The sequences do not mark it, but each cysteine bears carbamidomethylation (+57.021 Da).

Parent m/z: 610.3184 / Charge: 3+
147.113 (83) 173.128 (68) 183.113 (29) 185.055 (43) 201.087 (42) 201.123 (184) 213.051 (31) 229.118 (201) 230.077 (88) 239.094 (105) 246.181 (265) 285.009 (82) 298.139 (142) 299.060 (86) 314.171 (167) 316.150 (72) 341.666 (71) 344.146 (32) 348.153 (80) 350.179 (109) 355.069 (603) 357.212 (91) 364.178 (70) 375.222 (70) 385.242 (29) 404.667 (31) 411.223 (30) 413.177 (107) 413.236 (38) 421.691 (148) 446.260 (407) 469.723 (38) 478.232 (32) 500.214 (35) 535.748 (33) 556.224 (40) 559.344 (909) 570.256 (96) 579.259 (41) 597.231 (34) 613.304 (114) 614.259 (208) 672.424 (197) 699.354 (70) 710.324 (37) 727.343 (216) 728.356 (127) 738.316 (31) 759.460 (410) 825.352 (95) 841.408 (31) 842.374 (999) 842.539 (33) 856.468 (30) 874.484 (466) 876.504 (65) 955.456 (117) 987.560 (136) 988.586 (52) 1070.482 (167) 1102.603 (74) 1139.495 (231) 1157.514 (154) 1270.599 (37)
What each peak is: y1 +K (147.113), y2 +V (246.181), y3 +E (375.222), y4 +A (446.260), y5 +I (559.344), y6 +I (672.424), y7 +S (759.460), y8 +D (874.484), y9 +L (987.560), y10 +D (1102.603), b2 +DN (230.077), b4 +NR (500.214), b5 +N (614.259), b6 +L (727.343), b6²⁺ (364.178), b7 +D (842.374), b7²⁺ (421.691), b8 +L (955.456), b8²⁺ (478.232), b9 +D (1070.482), b9²⁺ (535.748), b10 +S (1157.514), b10²⁺ (579.259), b11 +I (1270.599), y3-H2O (357.212), y8-H2O (856.468), b2-NH3 (213.051), b5-NH3 (597.231), b6-NH3 (710.324), b7-NH3 (825.352), b7-NH3²⁺ (413.177), b8-NH3²⁺ (469.723), b10-H2O (1139.495), b10-H2O²⁺ (570.256), a6 (699.354), internal SI-CO (173.128), internal SI-H2O (183.113), internal AE (201.087), internal SI (201.123), internal LD (229.118), internal LDS-H2O (298.139), internal IAE (314.171), internal LDS (316.150), internal DLD (344.146), internal SIIA (385.242), internal IAEV (413.236)
Best match: DNNRNLDLDSIIAEVK [very strong, 99%]
Mods: none
Elemental formula: C76H129N23O29
Monoisotopic mass: 1827.9327 Da
Error: +0.4 ppm
Matched intensity: 81%
Backbone bonds with an ion: 13 of 15
Residues whose order the peaks leave open: D1-N2, N3-R4

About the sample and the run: Sample from Homo sapiens. Protein amino groups acetylated, ubiquitin removed by USP2 catalytic core, freed lysine amines chemically tagged; ubiquitinated peptides isolated by COFRADIC fractionation; LC-MS/MS on Q Exactive. The sample: run type: fraction series; strain: Jurkat; material: cell lysate; extract: ubiquitinated peptides (COFRADIC enrichment); method: Q Exactive. MS/MS fragmentation: HCD.